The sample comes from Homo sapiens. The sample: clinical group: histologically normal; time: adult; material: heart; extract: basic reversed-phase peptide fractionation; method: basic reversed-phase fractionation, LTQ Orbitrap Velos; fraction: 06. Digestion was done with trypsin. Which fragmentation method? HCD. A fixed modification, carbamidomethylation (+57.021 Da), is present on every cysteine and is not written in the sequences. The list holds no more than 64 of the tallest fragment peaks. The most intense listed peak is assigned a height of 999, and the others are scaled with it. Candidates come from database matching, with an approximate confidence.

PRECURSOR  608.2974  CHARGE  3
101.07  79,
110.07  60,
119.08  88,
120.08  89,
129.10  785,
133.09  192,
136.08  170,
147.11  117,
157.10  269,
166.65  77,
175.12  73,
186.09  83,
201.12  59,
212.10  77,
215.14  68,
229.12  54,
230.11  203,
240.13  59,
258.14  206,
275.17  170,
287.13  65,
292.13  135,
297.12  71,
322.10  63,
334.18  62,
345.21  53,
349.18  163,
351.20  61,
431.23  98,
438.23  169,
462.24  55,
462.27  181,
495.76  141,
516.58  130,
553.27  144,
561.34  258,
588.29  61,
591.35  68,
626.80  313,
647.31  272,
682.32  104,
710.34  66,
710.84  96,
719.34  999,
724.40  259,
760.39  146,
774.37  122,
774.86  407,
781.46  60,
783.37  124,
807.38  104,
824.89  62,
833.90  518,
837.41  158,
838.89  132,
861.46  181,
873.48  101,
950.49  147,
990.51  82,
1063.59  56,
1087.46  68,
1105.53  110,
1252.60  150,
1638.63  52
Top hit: [+43.0058]-ITQGQFDEHYVLSSR, 99%
Elemental formula: C79H119N23O27
Calculated monoisotopic mass: 1821.8646 Da
Explained intensity: 70%
Cleavages seen: 12 of 14
Species: Homo sapiens
Residues whose order the peaks leave open: G4-Q5
Annotation:
101.07	immonium Q
110.07	immonium H
120.08	immonium F
129.10	a1
136.08	immonium Y
157.10	b1
175.12	y1
186.09	int(QG)
201.12	int(LS)
212.10	int(TQ-H2O)
230.11	int(TQ)
240.13	b2-H2O
258.14	b2
287.13	int(TQG)
349.18	y3
431.23	y7++
462.27	y4
495.76	y8++
553.27	y9++
561.34	y5
626.80	y10++
682.32	y11-NH3++
710.34	y12-H2O++
710.84	y12-NH3++
719.34	y12++
724.40	y6
774.37	y13-H2O++
774.86	y13-NH3++
783.37	y13++
824.89	b14++
833.90	y14++
861.46	y7
990.51	y8
1105.53	y9
1252.60	y10